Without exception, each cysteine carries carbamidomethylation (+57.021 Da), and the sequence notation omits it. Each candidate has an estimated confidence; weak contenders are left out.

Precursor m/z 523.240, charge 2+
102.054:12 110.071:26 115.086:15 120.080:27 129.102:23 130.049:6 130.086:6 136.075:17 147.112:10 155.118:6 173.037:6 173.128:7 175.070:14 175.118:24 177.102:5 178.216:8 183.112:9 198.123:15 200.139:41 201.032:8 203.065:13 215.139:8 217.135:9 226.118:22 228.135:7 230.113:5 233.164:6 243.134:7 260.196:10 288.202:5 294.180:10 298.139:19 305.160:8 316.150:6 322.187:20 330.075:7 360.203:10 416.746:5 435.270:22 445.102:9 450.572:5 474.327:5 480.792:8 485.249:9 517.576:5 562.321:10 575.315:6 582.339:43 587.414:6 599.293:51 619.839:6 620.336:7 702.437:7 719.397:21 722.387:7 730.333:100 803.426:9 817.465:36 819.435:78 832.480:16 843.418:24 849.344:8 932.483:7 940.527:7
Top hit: DSIMNYFR (very high, 99%)
Modifications: none; Intensity explained: 34%; Source protein: Peroxisomal carnitine O-octanoyltransferase (CROT, Q9UKG9); Protein positions: 174-181; Order taken from the database: D1-S2
Peak identities:
102.054 12 ?
110.071 26 ?
115.086 15 ?
120.080 27 immonium F
129.102 23 ?
130.049 6 ?
130.086 6 ?
136.075 17 immonium Y
147.112 10 ?
155.118 6 ?
173.037 6 ?
173.128 7 ?
175.070 14 a2+
175.118 24 y1+
177.102 5 ?
178.216 8 ?
183.112 9 ?
198.123 15 ?
200.139 41 ?
201.032 8 ?
203.065 13 b2+
215.139 8 ?
217.135 9 ?
226.118 22 ?
228.135 7 ?
230.113 5 ?
233.164 6 ?
243.134 7 ?
260.196 10 ?
288.202 5 ?
294.180 10 ?
298.139 19 b3-H2O+
305.160 8 y2-NH3+
316.150 6 b3+
322.187 20 y2+
330.075 7 ?
360.203 10 ?
416.746 5 ?
435.270 22 ?
445.102 9 ?
450.572 5 ?
474.327 5 ?
480.792 8 ?
485.249 9 y3+
517.576 5 ?
562.321 10 ?
575.315 6 ?
582.339 43 ?
587.414 6 ?
599.293 51 y4+
619.839 6 ?
620.336 7 ?
702.437 7 ?
719.397 21 ?
722.387 7 ?
730.333 100 y5+
803.426 9 ?
817.465 36 ?
819.435 78 ?
832.480 16 ?
843.418 24 y6+
849.344 8 ?
932.483 7 ?
940.527 7 ?

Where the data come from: Taxonomy: Homo sapiens. The sample: material: retinal pigment epithelium, organelle-enriched fraction; clinical group: early AMD (Minnesota Grading System stage 2). enzyme=trypsin. MS/MS acquired on Orbitrap Fusion Lumos.